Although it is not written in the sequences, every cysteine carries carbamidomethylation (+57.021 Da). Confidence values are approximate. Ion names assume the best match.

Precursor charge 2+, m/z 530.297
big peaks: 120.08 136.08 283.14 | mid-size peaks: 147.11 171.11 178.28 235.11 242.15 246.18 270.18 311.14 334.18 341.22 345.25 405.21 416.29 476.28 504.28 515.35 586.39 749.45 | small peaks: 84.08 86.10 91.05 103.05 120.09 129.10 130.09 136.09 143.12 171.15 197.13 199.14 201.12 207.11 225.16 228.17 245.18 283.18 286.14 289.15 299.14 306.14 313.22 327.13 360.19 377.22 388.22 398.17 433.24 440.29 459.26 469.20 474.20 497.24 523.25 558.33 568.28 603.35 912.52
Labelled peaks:
- 136.08: imm(Y)
- 120.08: imm(F)
- 283.14: a2
- 405.21: int(YAVA)
- 749.45: y7
- 334.18: int(YAV)
- 586.39: y6
- 246.18: y2
- 341.22: int(AVAV)
- 235.11: int(YA)
- 416.29: y4
- 311.14: b2
- 242.15: int(AVA)
- 147.11: y1
- 515.35: y5
- 171.11: int(AV)
- 345.25: y3
- 270.18: int(VAV)
- 299.14: int(YY-CO)
- 129.10: y1-H2O
- 207.11: int(YA-CO)
- 143.12: int(AV-CO)
- 398.17: int(YYA)
- 130.09: y1-NH3
- 84.08: imm(K-NH3)
- 327.13: int(YY)
- 474.20: b3
- 228.17: y2-H2O
- 497.24: int(YYAV)
- 912.52: y8
- 171.15: int(VV-CO)
- 199.14: int(VV)
Best hit: FYYAVAVVK
Chance of being right: 99%
Modifications: none
Calculated mass: 1058.5801 Da
Intensity explained: 86%
Cleavages seen: 8 of 8
Taxon: Homo sapiens
Order taken from the database: none

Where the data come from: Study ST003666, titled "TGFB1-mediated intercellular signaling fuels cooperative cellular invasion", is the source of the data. This one is from Homo sapiens. Conditions of this sample: material: conditioned medium; strain: leader subpopulation. Cleaved with trypsin. Peptides were fragmented with HCD and the spectra were recorded on Thermo Orbitrap Fusion Lumos Tribrid.